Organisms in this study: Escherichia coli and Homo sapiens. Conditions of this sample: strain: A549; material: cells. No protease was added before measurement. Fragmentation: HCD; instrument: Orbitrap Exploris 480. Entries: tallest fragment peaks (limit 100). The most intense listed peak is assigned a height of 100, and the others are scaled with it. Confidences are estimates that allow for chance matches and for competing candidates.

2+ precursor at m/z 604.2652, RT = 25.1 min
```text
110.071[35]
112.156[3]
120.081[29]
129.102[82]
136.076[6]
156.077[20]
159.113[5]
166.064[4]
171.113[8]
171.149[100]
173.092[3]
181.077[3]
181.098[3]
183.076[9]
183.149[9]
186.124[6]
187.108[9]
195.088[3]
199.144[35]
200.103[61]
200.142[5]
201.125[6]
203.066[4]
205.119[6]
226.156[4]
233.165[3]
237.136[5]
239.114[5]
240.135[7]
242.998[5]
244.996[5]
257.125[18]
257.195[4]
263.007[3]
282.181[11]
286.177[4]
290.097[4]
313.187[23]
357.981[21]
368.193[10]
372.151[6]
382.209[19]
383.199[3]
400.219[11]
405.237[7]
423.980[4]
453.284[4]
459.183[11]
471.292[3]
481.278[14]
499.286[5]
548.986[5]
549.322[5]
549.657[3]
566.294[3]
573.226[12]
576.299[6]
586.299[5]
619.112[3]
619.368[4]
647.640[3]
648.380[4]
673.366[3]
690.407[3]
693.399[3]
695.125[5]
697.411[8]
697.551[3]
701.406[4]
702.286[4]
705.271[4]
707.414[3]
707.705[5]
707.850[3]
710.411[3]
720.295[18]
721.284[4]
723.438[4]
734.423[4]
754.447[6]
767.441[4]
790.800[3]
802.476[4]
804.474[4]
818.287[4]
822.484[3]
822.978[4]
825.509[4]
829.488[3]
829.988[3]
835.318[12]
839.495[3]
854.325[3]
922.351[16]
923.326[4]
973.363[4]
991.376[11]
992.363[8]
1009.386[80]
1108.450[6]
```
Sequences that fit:
#1 VVSSDFNSDTH [99%]
Mass error: +0.5 ppm
Share of listed intensity explained: 45%
Bonds covered: 10 of 10
Peak labels: a2 = 171.15; y9 = 1009.39; immonium H = 110.07; b2 = 199.14; immonium F = 120.08; y1 = 156.08; y2 = 257.13; y6 = 720.30; y8 = 922.35; y7 = 835.32; y5 = 573.23; y9-18 = 991.38; y4 = 459.18; int. VS = 187.11; y9-17 = 992.36; y3 = 372.15; y10 = 1108.45; y2-18 = 239.11; int. VS-28 = 159.11; y7-17 = 818.29; int. SD = 203.07; y6-18 = 702.29; int. SSD = 290.10; b3 = 286.18